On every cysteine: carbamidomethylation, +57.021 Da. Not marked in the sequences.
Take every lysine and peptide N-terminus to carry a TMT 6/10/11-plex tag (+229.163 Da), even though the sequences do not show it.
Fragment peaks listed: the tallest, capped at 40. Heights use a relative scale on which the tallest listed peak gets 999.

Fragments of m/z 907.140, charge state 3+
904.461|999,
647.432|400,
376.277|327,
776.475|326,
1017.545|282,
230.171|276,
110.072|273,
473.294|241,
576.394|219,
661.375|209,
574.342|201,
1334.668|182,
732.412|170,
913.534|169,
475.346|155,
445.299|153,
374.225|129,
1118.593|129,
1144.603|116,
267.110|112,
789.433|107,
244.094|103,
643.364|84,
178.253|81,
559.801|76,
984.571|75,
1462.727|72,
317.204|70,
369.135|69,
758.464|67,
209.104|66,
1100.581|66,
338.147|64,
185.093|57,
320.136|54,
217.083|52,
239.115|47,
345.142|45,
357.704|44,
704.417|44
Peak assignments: imm. H = 110.072, internal AH = 209.104, internal TD = 217.083, intact tag = 230.171, internal HE-CO = 239.115, internal DQ = 244.094, internal HE = 267.110, b1 = 317.204, internal AHE-H2O = 320.136, internal AHE = 338.147, internal TDQ = 345.142, internal CAH = 369.135, b2 = 374.225, y1 = 376.277, a3 = 445.299, b3 = 473.294, y2 = 475.346, b4 = 574.342, y3 = 576.394, b5-H2O = 643.364, y4 = 647.432, b5 = 661.375, a6 = 704.417, b6 = 732.412, y5-H2O = 758.464, y5 = 776.475, b7 = 789.433, b8 = 904.461, y6 = 913.534, y7 = 984.571, b9 = 1017.545, b10-H2O = 1100.581, b10 = 1118.593, y8 = 1144.603, b12 = 1334.668, b13 = 1462.727
Ranked matches:
1. SGVTSAGDLTTDQICAHEATVK	99%
Molecular formula: C108[13C]8H193N29[15N]2O41S
Intensity explained: 96%
Backbone bonds with an ion: 20 of 21
Protein's organism: Desulfitobacterium hafniense
Observed mass: 2718.398 Da
Termini: one end was not made by the enzyme

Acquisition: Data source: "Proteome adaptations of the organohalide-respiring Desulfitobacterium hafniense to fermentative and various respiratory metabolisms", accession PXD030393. Origin (species): Desulfitobacterium hafniense DCB-2. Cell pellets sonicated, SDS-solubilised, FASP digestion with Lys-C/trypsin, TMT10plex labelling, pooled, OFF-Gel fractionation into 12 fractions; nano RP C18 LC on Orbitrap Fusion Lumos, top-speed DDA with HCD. Recorded for this sample: strain: DCB-2; material: cells; extract: OFF-Gel peptide fraction; fraction: 02. The protein sample was treated with trypsin for digestion. Instrument: Orbitrap Fusion Lumos; fragmentation: HCD.